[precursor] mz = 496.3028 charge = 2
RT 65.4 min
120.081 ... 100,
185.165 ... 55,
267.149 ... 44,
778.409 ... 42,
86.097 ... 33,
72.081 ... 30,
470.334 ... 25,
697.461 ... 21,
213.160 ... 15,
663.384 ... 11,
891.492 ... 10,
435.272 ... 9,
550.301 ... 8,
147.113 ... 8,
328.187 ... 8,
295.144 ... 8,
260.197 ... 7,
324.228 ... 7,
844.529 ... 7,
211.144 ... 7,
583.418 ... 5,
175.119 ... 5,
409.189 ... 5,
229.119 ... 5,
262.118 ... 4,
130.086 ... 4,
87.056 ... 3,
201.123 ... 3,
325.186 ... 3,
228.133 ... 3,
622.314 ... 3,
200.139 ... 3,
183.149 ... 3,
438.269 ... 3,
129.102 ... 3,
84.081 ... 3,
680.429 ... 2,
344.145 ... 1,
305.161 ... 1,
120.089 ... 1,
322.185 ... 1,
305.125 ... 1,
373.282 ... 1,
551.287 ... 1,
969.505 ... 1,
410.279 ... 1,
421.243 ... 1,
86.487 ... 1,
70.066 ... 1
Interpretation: FFNLPLIK
ID confidence: firm, 99%
Modifications: none
Molecular formula: C51H78N10O10
Precursor mass error: +0.8 ppm
Cleavages seen: 7 of 7
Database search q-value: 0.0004
From protein: BolA-like protein DDB_G0274169 (PSYICH_LOCUS11464, A0A9P0CZ33)
Location: 56-63
Species: Psylliodes chrysocephalus
Explained peaks: 147.113 (y1 +K); 260.197 (y2 +I); 373.282 (y3 +L); 470.334 (y4 +P); 583.418 (y5 +L); 697.461 (y6 +N); 844.529 (y7 +F); 295.144 (b2 +FF); 409.189 (b3 +N); 129.102 (y1-H2O); 130.086 (y1-NH3); 680.429 (y6-NH3); 267.149 (a2); 183.149 (internal-LP-CO); 200.139 (internal-NL-CO); 211.144 (internal-LP); 228.133 (internal-NL); 262.118 (internal-FN); 324.228 (internal-LPL); 325.186 (internal-NLP); 438.269 (internal-NLPL); 70.066 (imm P); 84.081 (imm K-NH3); 86.097 (imm L/I); 87.056 (imm N); 120.081 (imm F)
Probable co-eluting peptide: VLDLDLFR (2+), giving 175.119 (y1); 213.160 (b2); 322.185 (y2); 328.187 (b3); 435.272 (y3); 550.301 (y4); 663.384 (y5); 778.409 (y6); 891.492 (y7)

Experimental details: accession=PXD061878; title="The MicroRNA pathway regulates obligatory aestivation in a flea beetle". Sample source (organism): Psylliodes chrysocephalus. Sample conditions: material: whole body, adult females (pool of 4). The protease here was trypsin. Spectra were recorded on Q Exactive using HCD fragmentation.